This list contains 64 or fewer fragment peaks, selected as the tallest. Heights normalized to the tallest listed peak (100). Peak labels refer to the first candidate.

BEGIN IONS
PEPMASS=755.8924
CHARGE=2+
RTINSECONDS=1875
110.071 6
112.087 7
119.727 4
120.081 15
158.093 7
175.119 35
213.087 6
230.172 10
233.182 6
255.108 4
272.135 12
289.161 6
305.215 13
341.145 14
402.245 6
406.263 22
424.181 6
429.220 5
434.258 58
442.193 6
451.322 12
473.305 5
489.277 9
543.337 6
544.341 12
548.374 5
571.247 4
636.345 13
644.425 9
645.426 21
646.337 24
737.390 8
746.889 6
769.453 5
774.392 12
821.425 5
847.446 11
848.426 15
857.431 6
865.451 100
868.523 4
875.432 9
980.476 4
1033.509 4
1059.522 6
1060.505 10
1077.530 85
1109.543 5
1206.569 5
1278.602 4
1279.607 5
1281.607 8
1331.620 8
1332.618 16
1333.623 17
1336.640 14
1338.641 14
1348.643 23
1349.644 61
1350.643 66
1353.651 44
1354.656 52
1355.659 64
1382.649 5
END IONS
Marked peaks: imm R-NH3 (112.087); imm F (120.081); y1-NH3 (158.093); y1 (175.119); PD internal (213.087); y2-NH3 (272.135); y2 (289.161); tag ion (305.215); PDQ internal (341.145); y3 (402.245); a1 (406.263); b1 (434.258); PDQT internal (442.193); y4 (489.277); y5 (636.345); b3 (646.337); y6 (737.390); precursor-H2O++ (746.889); b4 (774.392); y7-H2O (847.446); y7-NH3 (848.426); b5-H2O (857.431); y7 (865.451); b5 (875.432); y8 (980.476); y9-H2O (1059.522); y9-NH3 (1060.505); y9 (1077.530); b7 (1109.543)
Call: [TMTpro]-EPDQTFSLNR - firm, 99%
Modifications: a TMTpro tag on the N-terminus | Chemical formula: C59[13C]7H104N16[15N]2O22 | Explained intensity: 50% | Cleavages seen: 9 of 9 | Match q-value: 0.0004 | Neutral mass: 1509.770 Da | Stretches of unproven order: none

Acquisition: organism=Homo sapiens. Sample conditions: material: cells. Digestion enzyme: trypsin. Fragmentation used: HCD.